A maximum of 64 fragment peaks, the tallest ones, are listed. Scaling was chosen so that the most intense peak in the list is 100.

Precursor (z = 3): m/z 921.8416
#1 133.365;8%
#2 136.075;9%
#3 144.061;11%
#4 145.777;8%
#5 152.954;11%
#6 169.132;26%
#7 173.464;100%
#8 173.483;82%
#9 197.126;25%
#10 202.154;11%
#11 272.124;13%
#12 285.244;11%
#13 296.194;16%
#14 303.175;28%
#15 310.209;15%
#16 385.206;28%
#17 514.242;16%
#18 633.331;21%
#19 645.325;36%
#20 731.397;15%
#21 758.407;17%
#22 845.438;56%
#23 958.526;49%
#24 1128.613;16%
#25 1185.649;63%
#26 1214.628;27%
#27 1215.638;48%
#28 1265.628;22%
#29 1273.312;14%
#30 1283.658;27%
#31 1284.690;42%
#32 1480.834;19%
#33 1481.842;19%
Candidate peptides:
1) IPVPWVSGTSASTPVVGGILSLINDQR (0.90)
Modifications: none | Cleavages seen: 8 of 26
Ion assignments: 296.194 (int PVV) | 303.175 (y2) | 310.209 (b3) | 385.206 (int STPV) | 645.325 (y5) | 758.407 (y6) | 845.438 (y7) | 958.526 (y8) | 1185.649 (y11) | 1265.628 (b13-H2O) | 1283.658 (b13) | 1480.834 (y14) | 1481.842 (y14 iso1)

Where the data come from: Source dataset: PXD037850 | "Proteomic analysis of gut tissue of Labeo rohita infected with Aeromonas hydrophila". Organism: Labeo rohita. Experimental condition: material: intestine tissue; treatment: vehicle (PBS injection); time: 48 hours post infection. Protein digestion was performed with trypsin. Measured on Orbitrap Fusion (HCD).